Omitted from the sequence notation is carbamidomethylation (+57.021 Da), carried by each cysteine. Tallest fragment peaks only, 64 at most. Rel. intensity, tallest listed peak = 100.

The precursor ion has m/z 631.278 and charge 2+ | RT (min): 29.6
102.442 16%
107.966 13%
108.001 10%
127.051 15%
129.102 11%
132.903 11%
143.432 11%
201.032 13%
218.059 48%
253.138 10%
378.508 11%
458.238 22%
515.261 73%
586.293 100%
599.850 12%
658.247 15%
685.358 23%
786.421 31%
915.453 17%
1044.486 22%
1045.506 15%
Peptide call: GCEETVAGPGER
Match confidence: 99%
Formula: C49H80N16O21S
Explained intensity: 70%
Bond coverage: 7 of 11
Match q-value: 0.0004
Observed mass: 1260.541 Da
Ion assignments: 218.059 is b2, 458.238 is y4, 515.261 is y5, 586.293 is y6, 658.247 is b6-H2O, 685.358 is y7, 786.421 is y8, 915.453 is y9, 1044.486 is y10

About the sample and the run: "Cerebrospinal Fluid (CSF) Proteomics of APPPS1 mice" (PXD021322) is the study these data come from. The material is from Mus musculus. Experimental condition: material: cerebrospinal fluid; time: adult. The proteins underwent trypsin digestion. Instrument: Q Exactive, HCD.